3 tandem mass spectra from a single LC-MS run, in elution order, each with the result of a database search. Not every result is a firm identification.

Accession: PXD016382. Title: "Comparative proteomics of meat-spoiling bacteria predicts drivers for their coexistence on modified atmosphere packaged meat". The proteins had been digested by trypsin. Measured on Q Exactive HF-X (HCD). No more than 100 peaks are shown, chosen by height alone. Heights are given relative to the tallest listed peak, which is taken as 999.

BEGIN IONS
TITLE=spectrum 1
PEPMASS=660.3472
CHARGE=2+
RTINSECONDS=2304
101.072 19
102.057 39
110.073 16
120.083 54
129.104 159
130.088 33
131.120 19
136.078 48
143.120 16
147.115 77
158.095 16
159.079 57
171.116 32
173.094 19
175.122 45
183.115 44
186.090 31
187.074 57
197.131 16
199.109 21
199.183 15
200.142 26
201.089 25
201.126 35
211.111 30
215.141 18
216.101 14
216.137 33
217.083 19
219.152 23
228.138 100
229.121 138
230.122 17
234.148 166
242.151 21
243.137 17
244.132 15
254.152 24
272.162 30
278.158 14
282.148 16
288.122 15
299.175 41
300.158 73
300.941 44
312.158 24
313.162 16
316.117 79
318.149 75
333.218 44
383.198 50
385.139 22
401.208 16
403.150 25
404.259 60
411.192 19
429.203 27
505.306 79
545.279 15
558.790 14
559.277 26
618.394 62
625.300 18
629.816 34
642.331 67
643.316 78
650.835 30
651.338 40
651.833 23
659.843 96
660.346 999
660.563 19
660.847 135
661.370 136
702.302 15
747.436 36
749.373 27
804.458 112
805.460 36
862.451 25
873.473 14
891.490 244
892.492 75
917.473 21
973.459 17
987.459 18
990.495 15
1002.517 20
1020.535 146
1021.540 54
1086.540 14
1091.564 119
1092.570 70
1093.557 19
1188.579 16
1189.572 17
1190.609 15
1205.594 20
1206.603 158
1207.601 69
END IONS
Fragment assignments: 147.115 [y1+], 234.148 [y2+], 333.218 [y3+], 404.259 [y4+], 505.306 [y5+], 618.394 [y6+], 747.436 [y7+], 804.458 [y8+], 891.490 [y9+], 1020.535 [y10+], 1091.564 [y11+], 1206.603 [y12+], 229.121 [b2+], 300.158 [b3+], 429.203 [b4+], 702.302 [b7+], 1086.540 [b11+], 129.104 [y1-H2O+], 130.088 [y1-NH3+], 216.137 [y2-H2O+], 873.473 [y9-H2O+], 1002.517 [y10-H2O+], 1188.579 [y12-H2O+], 1189.572 [y12-NH3+], 211.111 [b2-H2O+], 282.148 [b3-H2O+], 411.192 [b4-H2O+], 201.126 [a2+], 272.162 [a3+], 401.208 [a4+], 651.338 [prec-H2O++], 660.346 [prec++], 143.120 [AV-CO internal], 159.079 [N[Deamidated]A-CO internal], 171.116 [AV internal], 173.094 [TA internal], 187.074 [N[Deamidated]A internal], 197.131 [LT-H2O internal], 201.089 [AE internal], 215.141 [LT internal], 217.083 [ES internal], 243.137 [EL internal], 288.122 [AES internal], 316.117 [N[Deamidated]AE internal], 403.150 [N[Deamidated]AES internal], 102.057 [E immonium], 230.122 [b2+ M+1], 660.847 [prec++ M+1], 805.460 [y8+ M+1], 892.492 [y9+ M+1], 1021.540 [y10+ M+1], 1092.570 [y11+ M+1], 1207.601 [y12+ M+1]
Match: IN[Deamidated]AESGELTAVSK
Confidence: 98%
Other possibilities: -
PTMs: deamidation on N2
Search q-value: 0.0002

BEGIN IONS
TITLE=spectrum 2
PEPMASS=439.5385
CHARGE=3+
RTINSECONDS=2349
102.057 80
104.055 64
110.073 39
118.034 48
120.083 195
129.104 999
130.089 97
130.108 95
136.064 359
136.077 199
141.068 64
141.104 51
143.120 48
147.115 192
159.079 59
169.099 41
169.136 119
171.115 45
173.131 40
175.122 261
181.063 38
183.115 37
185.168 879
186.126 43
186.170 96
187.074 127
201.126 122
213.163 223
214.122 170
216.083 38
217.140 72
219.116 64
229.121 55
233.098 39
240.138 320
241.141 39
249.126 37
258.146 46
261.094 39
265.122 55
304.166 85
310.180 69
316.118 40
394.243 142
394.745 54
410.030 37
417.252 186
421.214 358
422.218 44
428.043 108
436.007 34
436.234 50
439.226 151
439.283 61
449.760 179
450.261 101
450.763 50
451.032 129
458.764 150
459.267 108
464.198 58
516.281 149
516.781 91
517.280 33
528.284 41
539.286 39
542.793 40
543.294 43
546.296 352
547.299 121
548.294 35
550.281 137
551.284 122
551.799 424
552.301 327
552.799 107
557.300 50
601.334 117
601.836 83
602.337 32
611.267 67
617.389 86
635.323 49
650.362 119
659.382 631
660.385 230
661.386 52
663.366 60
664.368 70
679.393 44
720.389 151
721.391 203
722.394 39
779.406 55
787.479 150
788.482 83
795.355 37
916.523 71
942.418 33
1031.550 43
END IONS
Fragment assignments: 147.115 [y1+], 635.323 [y5+], 795.355 [y6+], 942.418 [y7+], 130.089 [y1-NH3+], 217.140 [a2+], 104.055 [M immonium], 110.073 [H immonium], 120.083 [F immonium], 136.077 [Y immonium]
Match: LMEFC[Carbamidomethyl]SYTHK with an M+1 precursor
Confidence: 25%
Other possibilities: anything else (75%)

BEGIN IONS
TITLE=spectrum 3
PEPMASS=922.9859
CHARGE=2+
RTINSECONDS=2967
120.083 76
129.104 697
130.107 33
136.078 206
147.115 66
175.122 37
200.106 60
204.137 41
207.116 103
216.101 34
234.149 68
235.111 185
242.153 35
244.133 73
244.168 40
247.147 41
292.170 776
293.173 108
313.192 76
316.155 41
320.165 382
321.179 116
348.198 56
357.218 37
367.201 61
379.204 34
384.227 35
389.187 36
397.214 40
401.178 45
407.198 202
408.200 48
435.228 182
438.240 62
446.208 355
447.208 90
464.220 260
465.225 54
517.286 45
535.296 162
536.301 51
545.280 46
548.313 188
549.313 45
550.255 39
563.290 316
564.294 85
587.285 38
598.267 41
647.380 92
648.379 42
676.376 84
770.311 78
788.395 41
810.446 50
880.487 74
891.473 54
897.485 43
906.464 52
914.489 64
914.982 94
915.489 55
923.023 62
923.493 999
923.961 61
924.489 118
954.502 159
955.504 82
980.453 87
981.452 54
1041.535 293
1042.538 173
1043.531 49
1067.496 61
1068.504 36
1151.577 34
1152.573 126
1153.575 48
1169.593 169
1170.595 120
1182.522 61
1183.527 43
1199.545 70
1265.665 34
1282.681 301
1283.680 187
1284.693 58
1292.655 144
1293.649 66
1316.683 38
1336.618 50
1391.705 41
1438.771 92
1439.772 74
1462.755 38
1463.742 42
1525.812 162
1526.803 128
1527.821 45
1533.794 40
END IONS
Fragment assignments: 147.115 [y1+], 234.149 [y2+], 321.179 [y3+], 435.228 [y4+], 548.313 [y5+], 647.380 [y6+], 810.446 [y7+], 897.485 [y8+], 954.502 [y9+], 1041.535 [y10+], 1169.593 [y11+], 1282.681 [y12+], 1438.771 [y14+], 1525.812 [y15+], 320.165 [b2+], 407.198 [b3+], 464.220 [b4+], 563.290 [b5+], 676.376 [b6+], 891.473 [b8+], 1151.577 [y11-H2O+], 1152.573 [y11-NH3+], 1265.665 [y12-NH3+], 389.187 [b3-H2O+], 446.208 [b4-H2O+], 545.280 [b5-H2O+], 129.104 [a1+], 292.170 [a2+], 379.204 [a3+], 535.296 [a5+], 648.379 [a6+], 216.101 [QS internal], 242.153 [LQ internal], 244.133 [SGV internal], 357.218 [SGVL internal], 136.078 [Y immonium], 130.107 [a1+ M+1], 293.173 [a2+ M+1], 408.200 [b3+ M+1], 447.208 [b4-H2O+ M+1], 465.225 [b4+ M+1], 536.301 [a5+ M+1], 549.313 [y5+ M+1], 564.294 [b5+ M+1], 955.504 [y9+ M+1], 1042.538 [y10+ M+1], 1153.575 [y11-NH3+ M+1], 1170.595 [y11+ M+1], 1283.680 [y12+ M+1], 1284.693 [y12+ M+2], 1439.772 [y14+ M+1], 1526.803 [y15+ M+1]
Match: [Carbamidomethyl]-VYSGVLQSGSYVLNSSK
Confidence: 70%
Other possibilities: anything else (30%)